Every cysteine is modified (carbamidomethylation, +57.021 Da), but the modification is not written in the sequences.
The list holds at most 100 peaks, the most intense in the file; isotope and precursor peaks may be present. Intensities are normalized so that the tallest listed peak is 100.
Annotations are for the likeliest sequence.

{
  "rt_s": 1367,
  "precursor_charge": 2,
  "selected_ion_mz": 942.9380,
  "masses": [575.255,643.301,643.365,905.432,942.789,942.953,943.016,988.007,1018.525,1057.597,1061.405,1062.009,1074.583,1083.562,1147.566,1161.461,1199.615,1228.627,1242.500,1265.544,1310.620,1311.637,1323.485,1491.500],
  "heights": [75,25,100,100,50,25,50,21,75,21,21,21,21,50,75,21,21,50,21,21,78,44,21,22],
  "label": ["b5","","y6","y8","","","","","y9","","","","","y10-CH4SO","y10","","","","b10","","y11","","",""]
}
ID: EMSNIYELDM(+15.99)PVSNVK (prob. 0.90)
Elemental formula: C80H129N19O29S2; Bond coverage: 5 of 15; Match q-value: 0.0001; Stretches of unproven order: E1-I5, D9-M10, P11-K16

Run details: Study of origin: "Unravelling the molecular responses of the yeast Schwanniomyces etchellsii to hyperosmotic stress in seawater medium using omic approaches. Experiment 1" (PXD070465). The sample: organism: Schwanniomyces etchellsii; strain: CECT 11406; material: yeast cells. Cleaved with trypsin. The experiment used TripleTOF 6600+ as its mass spectrometer.